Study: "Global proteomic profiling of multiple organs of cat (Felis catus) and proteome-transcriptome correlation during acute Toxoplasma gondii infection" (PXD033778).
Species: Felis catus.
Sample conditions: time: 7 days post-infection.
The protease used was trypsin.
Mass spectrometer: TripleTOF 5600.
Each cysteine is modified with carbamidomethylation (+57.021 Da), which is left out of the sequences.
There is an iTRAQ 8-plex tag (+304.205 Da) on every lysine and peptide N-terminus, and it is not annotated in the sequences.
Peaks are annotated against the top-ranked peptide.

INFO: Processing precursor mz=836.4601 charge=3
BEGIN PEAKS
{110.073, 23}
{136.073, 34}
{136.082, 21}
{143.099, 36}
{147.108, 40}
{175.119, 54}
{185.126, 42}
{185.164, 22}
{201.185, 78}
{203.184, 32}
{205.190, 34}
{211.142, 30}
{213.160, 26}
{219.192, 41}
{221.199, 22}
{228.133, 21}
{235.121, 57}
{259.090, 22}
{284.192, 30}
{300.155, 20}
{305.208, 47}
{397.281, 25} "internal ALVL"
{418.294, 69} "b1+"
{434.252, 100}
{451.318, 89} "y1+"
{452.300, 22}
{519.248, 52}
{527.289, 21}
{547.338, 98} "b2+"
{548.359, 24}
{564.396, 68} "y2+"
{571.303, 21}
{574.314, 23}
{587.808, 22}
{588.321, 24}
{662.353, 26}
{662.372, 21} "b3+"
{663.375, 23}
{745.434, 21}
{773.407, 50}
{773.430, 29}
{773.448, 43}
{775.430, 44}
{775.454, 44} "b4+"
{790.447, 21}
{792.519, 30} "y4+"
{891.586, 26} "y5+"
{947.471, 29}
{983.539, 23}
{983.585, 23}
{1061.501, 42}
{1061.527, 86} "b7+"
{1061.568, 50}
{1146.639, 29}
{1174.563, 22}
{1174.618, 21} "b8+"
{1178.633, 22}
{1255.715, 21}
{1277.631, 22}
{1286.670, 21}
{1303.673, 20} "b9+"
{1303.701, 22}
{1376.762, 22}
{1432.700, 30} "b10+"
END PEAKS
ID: IEDLGDNLEEALVLDIK
Est. probability: 0.90
Elemental formula: C97[13C]14H187N25[15N]2O37 | Calculated monoisotopic mass: 2506.3992 Da | Mass error: -16.2 ppm | Backbone bonds with an ion: 12 of 16 | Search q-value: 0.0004 | From protein: Spectrin alpha, erythrocytic 1 (SPTA1, A0ABI7X200) | Residues: 2233-2249 | Organism: Felis catus | Neutral mass: 2506.358 Da | Order not shown by the fragments: G5-N7, A11-L12, L14-D15